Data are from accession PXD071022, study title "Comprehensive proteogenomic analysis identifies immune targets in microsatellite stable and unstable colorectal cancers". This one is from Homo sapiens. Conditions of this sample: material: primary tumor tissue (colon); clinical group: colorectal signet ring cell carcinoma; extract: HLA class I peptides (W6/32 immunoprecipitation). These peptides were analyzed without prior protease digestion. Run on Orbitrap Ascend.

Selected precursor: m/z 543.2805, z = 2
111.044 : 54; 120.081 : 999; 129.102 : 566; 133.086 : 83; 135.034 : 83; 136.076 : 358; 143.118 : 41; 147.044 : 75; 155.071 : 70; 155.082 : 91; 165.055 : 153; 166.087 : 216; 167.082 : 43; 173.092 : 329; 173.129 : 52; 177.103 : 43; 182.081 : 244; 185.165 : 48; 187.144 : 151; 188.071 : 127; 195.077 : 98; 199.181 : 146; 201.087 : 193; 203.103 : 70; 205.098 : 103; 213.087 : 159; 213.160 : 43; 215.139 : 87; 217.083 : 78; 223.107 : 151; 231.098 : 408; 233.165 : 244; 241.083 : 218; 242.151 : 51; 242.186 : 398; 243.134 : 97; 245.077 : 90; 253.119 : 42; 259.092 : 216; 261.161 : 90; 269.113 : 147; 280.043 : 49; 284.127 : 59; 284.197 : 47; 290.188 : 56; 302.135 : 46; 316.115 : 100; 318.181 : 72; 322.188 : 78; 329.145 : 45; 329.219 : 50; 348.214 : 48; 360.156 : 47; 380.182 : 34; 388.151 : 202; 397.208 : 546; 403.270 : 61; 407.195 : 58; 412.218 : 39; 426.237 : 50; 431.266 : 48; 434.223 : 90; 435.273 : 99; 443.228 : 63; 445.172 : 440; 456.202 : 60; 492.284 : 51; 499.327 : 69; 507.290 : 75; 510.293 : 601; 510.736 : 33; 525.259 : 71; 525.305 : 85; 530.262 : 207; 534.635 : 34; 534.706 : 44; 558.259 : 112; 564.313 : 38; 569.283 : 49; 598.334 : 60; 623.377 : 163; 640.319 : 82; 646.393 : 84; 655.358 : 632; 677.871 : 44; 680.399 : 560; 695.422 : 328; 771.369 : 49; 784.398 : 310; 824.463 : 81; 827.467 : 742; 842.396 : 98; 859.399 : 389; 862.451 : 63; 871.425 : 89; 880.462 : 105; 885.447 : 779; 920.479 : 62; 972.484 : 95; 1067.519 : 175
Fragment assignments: y1 at 182.081, y2 at 269.113, y3 at 397.208, y4 at 510.293, y5 at 623.377, y6 at 680.399, y7 at 827.467, b2 at 259.092, y3-NH3 at 380.182, y4-H2O at 492.284, b2-H2O at 241.083, b3-H2O at 388.151, b4-H2O at 445.172, b5-H2O at 558.259, a2 at 231.098, int GII at 284.197, int FGI at 318.181, int IKS at 329.219, int FGII at 431.266, immonium F at 120.081, immonium Y at 136.076
Putative peptide: EEFGIIKSY (99%)
Theoretical neutral mass: 1084.5441 Da
Explained intensity: 39%
Backbone bonds with an ion: 7 of 8
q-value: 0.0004
Protein match: Probable E3 ubiquitin-protein ligase HECTD2 (HECTD2, Q5U5R9)
Position in protein: 589-597
Precursor neutral mass: 1084.546 Da
Apparently also in the isolation window: AETEGYLRF (2+, m/z 543.27): y1 at 166.087, b2 at 201.087, b3 at 302.135, y2 at 322.188, y3 at 435.273, y4 at 598.334, y5 at 655.358, y6 at 784.398, y7 at 885.447